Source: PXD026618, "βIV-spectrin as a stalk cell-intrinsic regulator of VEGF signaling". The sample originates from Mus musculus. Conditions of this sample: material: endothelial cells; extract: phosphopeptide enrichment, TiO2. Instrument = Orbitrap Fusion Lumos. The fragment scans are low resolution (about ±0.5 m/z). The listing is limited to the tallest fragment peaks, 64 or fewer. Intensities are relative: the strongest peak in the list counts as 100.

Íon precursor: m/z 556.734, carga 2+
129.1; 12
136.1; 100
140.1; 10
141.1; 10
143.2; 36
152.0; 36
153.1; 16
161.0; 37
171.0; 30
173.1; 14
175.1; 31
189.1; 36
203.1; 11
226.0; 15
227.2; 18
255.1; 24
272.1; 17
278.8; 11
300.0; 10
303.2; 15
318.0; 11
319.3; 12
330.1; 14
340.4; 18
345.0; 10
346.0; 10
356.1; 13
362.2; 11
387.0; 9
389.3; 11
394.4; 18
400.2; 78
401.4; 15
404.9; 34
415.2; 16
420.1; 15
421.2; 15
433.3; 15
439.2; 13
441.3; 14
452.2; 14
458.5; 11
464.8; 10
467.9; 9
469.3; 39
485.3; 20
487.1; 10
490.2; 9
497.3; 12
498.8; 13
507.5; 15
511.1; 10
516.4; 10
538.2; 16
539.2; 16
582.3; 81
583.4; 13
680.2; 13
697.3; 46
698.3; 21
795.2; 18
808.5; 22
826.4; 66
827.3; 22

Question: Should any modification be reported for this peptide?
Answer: Yes. To be listed: phosphorylation on S6.

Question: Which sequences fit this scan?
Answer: STEDLS(ph)PQR (99%)

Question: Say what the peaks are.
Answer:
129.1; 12 ?
136.1; 100 ?
140.1; 10 ?
141.1; 10 ?
143.2; 36 ?
152.0; 36 ?
153.1; 16 ?
161.0; 37 a2
171.0; 30 b2-18
173.1; 14 ?
175.1; 31 y1
189.1; 36 b2
203.1; 11 ?
226.0; 15 ?
227.2; 18 ?
255.1; 24 ?
272.1; 17 ?
278.8; 11 ?
300.0; 10 b3-18
303.2; 15 y2
318.0; 11 b3
319.3; 12 ?
330.1; 14 ?
340.4; 18 ?
345.0; 10 ?
346.0; 10 ?
356.1; 13 ?
362.2; 11 ?
387.0; 9 ?
389.3; 11 ?
394.4; 18 ?
400.2; 78 y3
401.4; 15 y3+i
404.9; 34 ?
415.2; 16 ?
420.1; 15 ?
421.2; 15 ?
433.3; 15 b4
439.2; 13 ?
441.3; 14 ?
452.2; 14 ?
458.5; 11 ?
464.8; 10 ?
467.9; 9 ?
469.3; 39 y4-98
485.3; 20 ?
487.1; 10 ?
490.2; 9 ?
497.3; 12 ?
498.8; 13 ?
507.5; 15 ?
511.1; 10 ?
516.4; 10 ?
538.2; 16 ?
539.2; 16 ?
582.3; 81 y5-98
583.4; 13 y5-98+i
680.2; 13 y5
697.3; 46 y6-98
698.3; 21 y6-98+i
795.2; 18 y6
808.5; 22 ?
826.4; 66 y7-98
827.3; 22 y7-98+i

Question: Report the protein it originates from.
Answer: Erbin (Erbin, Q80TH2), residues 849 to 857.

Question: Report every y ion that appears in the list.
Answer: y1, y2, y3, y5 and y6.

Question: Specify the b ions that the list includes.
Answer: b2, b3 and b4.